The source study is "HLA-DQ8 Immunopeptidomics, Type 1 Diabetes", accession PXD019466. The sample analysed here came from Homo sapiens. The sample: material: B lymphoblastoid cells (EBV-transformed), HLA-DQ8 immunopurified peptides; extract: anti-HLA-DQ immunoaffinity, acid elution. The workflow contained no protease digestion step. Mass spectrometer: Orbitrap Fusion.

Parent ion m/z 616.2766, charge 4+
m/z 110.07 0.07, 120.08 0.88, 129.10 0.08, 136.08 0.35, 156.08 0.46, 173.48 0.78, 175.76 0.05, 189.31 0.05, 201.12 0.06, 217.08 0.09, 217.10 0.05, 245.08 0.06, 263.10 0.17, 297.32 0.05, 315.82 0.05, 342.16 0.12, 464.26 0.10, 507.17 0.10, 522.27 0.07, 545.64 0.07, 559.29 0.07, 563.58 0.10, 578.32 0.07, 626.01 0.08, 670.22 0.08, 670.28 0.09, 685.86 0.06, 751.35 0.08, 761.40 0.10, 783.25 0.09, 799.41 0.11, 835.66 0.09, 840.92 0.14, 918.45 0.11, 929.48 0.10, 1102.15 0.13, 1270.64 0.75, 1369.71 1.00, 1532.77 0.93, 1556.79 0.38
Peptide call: FDEDEM[+15.9949]FYVDLDKKETVWH
How sure: 99%
Close rivals: none in contention
Modifications: oxidation on M6
Chemical formula: C112H156N24O37S
Monoisotopic mass: 2461.0784 Da
Mass error: -0.4 ppm
Matched intensity: 65%
Bond coverage: 11 of 18
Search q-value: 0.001
Protein's organism: Homo sapiens
Observed mass: 2461.077 Da
Fragment matches:
  156.08 y1+
  342.16 y2+
  799.41 y6+
  464.26 y7++
  578.32 y9++
  1270.64 y10+
  1369.71 y11+
  1532.77 y12+
  263.10 b2+
  507.17 b4+
  783.25 b6+
  201.12 int(TV)
  217.08 int(DE-CO)
  245.08 int(DE)
  110.07 immonium H
  120.08 immonium F
  136.08 immonium Y